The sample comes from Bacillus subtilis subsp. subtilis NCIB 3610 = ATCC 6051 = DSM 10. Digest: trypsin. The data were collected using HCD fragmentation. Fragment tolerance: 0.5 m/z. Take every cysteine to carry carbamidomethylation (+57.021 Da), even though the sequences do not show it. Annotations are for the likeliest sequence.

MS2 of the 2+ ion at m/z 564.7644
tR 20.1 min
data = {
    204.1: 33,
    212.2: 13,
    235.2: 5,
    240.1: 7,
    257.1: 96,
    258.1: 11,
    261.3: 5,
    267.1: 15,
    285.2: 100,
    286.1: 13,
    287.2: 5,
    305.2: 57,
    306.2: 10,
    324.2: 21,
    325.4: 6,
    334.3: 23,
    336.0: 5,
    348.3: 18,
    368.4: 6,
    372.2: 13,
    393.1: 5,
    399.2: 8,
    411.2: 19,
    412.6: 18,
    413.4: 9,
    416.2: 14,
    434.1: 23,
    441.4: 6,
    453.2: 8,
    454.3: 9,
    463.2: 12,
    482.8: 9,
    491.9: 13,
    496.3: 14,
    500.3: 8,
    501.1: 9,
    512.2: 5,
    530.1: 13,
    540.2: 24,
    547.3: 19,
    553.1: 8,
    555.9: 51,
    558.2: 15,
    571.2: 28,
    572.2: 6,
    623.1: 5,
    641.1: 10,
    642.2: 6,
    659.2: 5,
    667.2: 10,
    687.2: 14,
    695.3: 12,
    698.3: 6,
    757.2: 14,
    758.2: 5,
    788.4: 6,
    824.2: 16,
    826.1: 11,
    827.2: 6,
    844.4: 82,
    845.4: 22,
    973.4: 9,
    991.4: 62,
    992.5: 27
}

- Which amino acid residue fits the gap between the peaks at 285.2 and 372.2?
  It works out to 87.0, which fits serine (S) (residue mass 87.0).

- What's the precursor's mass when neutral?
  1127.514 Da = 2 × (m/z − 1.00728).

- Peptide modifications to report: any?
  No modification to report.

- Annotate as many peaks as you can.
  204.1 = y2+; 305.2 = y3+; 434.1 = y4+; 571.2 = y5+; 757.2 = y6+; 844.4 = y7+; 991.4 = y8+; 496.3 = y8++; 285.2 = b2+; 372.2 = b3+; 558.2 = b4+; 695.3 = b5+; 824.2 = b6+; 491.9 = b8++; 416.2 = y4-H2O+; 553.1 = y5-H2O+; 973.4 = y8-H2O+; 267.1 = b2-H2O+; 540.2 = b4-H2O+; 257.1 = a2+; 555.9 = parent-H2O++; 572.2 = y5+ isotope; 758.2 = y6+ isotope; 845.4 = y7+ isotope; 992.5 = y8+ isotope

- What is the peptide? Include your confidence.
  HFSWHETGK (0.99)

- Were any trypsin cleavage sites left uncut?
  Zero missed sites.

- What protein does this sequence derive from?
  Acetyl-coenzyme A synthetase (acsA, P39062), residues 33 to 41.

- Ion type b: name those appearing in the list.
  b2, b3, b4, b5, b6 and b8.